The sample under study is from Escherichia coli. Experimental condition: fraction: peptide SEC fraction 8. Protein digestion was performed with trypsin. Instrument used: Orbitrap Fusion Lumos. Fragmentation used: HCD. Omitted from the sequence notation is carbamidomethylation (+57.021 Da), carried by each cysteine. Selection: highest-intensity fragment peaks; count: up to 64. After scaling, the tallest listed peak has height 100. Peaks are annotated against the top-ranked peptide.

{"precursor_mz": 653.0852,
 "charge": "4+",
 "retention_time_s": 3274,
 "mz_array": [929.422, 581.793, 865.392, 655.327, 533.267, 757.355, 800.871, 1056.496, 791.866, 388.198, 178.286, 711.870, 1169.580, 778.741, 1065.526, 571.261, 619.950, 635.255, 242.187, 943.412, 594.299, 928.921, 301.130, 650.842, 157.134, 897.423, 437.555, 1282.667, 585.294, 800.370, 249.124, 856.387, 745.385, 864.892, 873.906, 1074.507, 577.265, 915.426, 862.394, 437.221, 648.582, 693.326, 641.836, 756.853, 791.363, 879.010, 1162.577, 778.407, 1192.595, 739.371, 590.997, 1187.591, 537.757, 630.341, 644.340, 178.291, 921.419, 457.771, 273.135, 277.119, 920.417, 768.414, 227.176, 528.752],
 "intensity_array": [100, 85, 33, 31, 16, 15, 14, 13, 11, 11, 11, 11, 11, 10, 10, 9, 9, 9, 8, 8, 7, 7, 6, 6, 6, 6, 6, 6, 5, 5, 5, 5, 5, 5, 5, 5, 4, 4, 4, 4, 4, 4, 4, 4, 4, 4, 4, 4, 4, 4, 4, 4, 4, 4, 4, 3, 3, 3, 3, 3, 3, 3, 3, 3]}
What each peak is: y9 1065.526, y9^2+ 533.267, y10 +P 1162.577, y10^2+ 581.793, y10^3+ 388.198, y11^2+ +F 655.327, y11^3+ 437.221, y12^2+ +L 711.870, y13^2+ +L 768.414, y19^3+ 745.385, y20^3+ +V 778.407, b2 +EF 277.119, b9 1074.507, b9^2+ 537.757, b10 +L 1187.591, b10^2+ 594.299, b11^2+ +L 650.842, b8-H2O 943.412, b9-H2O 1056.496, b9-H2O^2+ 528.752, b10-H2O 1169.580, b10-H2O^2+ 585.294, b11-H2O 1282.667, b11-H2O^2+ 641.836, a2 249.124, precursor-H2O^4+ 648.582, internal IL 227.176, internal HY-CO 273.135, internal HY 301.130, y11^3+ isotope 437.555, y20^3+ isotope 778.741
Sequence: EFVCRPGDILLFPPGEIHHYGR
Certainty: probable, 90%
Precursor mass error: +4.1 ppm
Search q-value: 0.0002
Protein match: Arabinose operon regulatory protein (araC, P0A9E1)
Residues: 63-84
Protein's organism: Escherichia coli
Order taken from the database: E1-F2, C4-I9, P14-R22